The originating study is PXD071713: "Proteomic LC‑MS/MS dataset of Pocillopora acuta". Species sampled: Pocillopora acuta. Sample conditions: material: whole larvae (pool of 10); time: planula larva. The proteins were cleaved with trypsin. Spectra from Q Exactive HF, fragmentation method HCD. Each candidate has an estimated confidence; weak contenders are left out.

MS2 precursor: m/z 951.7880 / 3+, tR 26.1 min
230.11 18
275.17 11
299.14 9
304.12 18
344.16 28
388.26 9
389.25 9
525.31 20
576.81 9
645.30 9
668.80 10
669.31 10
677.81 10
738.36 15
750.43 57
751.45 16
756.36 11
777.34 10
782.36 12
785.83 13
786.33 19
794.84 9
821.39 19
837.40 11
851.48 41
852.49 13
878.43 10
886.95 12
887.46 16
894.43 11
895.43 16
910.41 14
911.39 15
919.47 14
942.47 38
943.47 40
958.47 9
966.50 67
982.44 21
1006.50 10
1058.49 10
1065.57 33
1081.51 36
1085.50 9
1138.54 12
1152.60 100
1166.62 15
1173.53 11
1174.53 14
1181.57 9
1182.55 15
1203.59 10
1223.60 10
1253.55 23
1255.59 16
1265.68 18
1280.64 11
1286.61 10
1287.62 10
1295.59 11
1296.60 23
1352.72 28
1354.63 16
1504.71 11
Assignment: TGANPGFHEAVGDTM[Oxidation]SLSVDTPQHLQK
Confidence: 99%
Calculated monoisotopic mass: 2852.3399 Da
Backbone bonds with an ion: 20 of 26
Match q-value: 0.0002
Fragment ions:
230.11 18 b3
275.17 11 y2
299.14 9 ?
304.12 18 ?
344.16 28 b4
388.26 9 y3
389.25 9 ?
525.31 20 y4
576.81 9 y10++
645.30 9 b7
668.80 10 b14-H2O++
669.31 10 b14-H2O++ iso1
677.81 10 b14++
738.36 15 ?
750.43 57 y6
751.45 16 ?
756.36 11 ?
777.34 10 ?
782.36 12 b8
785.83 13 b16-H2O++
786.33 19 b16-NH3++
794.84 9 b16++
821.39 19 ?
837.40 11 ?
851.48 41 y7
852.49 13 ?
878.43 10 ?
886.95 12 ?
887.46 16 ?
894.43 11 ?
895.43 16 ?
910.41 14 ?
911.39 15 b9
919.47 14 ?
942.47 38 ?
943.47 40 ?
958.47 9 ?
966.50 67 y8
982.44 21 b10
1006.50 10 ?
1058.49 10 ?
1065.57 33 y9
1081.51 36 b11
1085.50 9 ?
1138.54 12 b12
1152.60 100 y10
1166.62 15 ?
1173.53 11 ?
1174.53 14 ?
1181.57 9 ?
1182.55 15 ?
1203.59 10 ?
1223.60 10 y23-CH4SO++
1253.55 23 b13
1255.59 16 y23++
1265.68 18 y11
1280.64 11 ?
1286.61 10 ?
1287.62 10 ?
1295.59 11 ?
1296.60 23 ?
1352.72 28 y12
1354.63 16 ?
1504.71 11 ?